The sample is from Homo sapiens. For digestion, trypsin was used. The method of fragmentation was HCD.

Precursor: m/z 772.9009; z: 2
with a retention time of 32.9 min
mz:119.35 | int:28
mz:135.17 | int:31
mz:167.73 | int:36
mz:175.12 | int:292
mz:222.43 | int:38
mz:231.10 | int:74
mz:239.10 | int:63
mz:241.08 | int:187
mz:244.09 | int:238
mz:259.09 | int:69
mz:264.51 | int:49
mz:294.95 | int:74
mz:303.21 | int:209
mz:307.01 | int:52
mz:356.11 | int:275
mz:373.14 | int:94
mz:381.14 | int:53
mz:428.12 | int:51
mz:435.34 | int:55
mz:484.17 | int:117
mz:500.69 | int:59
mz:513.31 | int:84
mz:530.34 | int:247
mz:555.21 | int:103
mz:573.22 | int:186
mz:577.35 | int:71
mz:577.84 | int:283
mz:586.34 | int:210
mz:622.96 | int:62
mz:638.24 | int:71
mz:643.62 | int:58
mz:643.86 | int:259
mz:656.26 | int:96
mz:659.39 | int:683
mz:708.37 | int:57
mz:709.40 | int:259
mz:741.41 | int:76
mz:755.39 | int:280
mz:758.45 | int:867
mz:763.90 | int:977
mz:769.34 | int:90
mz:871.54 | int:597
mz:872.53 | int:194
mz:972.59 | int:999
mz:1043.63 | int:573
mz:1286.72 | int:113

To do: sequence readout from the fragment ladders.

The precursor ion at m/z 772.9009 carries charge 2+, so its neutral mass is 1543.787 Da.

y ladder as read from the C-terminus, with water plus a proton (19.018) as the base:
y1 175.12: +156.10 = R
y2 303.21: +128.09 = K
y4 530.34: +227.13 = a gap, perhaps A + R, or L/I + N, or Q + V
y5 659.39: +129.05 = E
y6 758.45: +99.06 = V
y7 871.54: +113.09 = L/I
y8 972.59: +101.05 = T
y9 1043.63: +71.04 = A
y11 1286.72: +243.09 = a gap, perhaps D + Q, or E + N, or G + W
Remainder from the last y ion to MH+: 258.07 = a gap consistent with E + E

b series (read from the N-terminus; start 1.007, a proton):
b2 259.09: +258.08 = a gap consistent with E + E
b 573.22: +314.13 = a gap, perhaps Q + W

These singly charged ions give only part of the sequence: <gap 258.08><gap 243.09>ATLVE<gap 227.13>KR. Mass does not tell L from I, so L stands for either.

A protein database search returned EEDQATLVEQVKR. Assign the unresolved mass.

EE weighs 258.085, for the gap of 258.08.
DQ weighs 243.086, for the gap of 243.09.
QV weighs 227.127, for the gap of 227.13.
Its calculated mass is 1543.784 Da, and the precursor gives 1543.787.

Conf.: very high, 99%
Fragment matches: y1 (175.12) | y2 (303.21) | y4 (530.34) | y5 (659.39) | y6 (758.45) | y7 (871.54) | y8 (972.59) | y9 (1043.63) | y10 2+ (586.34) | y11 (1286.72) | y11 2+ (643.86) | y12 2+ (708.37) | b2 (259.09) | b5 (573.22) | y4-NH3 (513.31) | y10-H2O 2+ (577.35) | y10-NH3 2+ (577.84) | b2-H2O (241.08) | b3-H2O (356.11) | b4-H2O (484.17) | b5-H2O (555.21) | b6-H2O (656.26) | b7-H2O (769.34) | a2 (231.10) | parent-H2O 2+ (763.90) | DQ internal (244.09) | EDQ internal (373.14)